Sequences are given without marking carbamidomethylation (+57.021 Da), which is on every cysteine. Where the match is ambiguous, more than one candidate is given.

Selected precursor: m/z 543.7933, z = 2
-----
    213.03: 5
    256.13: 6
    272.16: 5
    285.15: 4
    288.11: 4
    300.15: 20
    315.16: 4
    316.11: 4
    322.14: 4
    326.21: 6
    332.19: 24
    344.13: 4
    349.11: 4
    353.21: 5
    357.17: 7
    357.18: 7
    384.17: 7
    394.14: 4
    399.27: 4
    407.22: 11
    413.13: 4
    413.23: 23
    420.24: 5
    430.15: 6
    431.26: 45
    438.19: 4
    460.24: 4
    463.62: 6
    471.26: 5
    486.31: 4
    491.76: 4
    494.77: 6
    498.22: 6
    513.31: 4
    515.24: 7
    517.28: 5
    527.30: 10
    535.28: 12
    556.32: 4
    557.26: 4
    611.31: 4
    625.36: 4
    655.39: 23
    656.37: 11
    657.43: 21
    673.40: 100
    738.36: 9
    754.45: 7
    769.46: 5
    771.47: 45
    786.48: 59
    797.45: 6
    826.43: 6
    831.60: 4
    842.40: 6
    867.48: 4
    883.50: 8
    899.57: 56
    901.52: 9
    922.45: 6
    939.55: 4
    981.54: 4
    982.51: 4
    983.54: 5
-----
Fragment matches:
int. VNA 285.15
y3 332.19
int. ENL 357.17
b4-NH3 413.13
b4 430.15
y4 431.26
y6 657.43
b7-NH3 738.36
y7-NH3 754.45
y7 771.47
b9-H2O 922.45
Sequence: DAENLIVNAK
ID confidence: 0.90
Could also be: none close
Modifications: none | Monoisotopic mass: 1085.5717 Da | Bond coverage: 4 of 9 | Source protein: Tetratricopeptide repeat-containing protein (SAMN05444388_105333, A0A1M5PDG3)
Another precursor seems to contribute: DALIEQLKR, 2+, precursor 543.32. Ions: b4 413.23, y5 673.40, y6 786.48, y7 899.57

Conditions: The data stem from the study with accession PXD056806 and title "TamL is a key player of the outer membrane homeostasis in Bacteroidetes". Organism: Flavobacterium johnsoniae. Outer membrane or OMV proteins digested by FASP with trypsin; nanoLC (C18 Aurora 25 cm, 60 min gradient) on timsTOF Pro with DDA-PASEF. Experimental condition: medium: CYE medium. The proteins had been digested by trypsin. For these measurements the instrument was timsTOF Pro.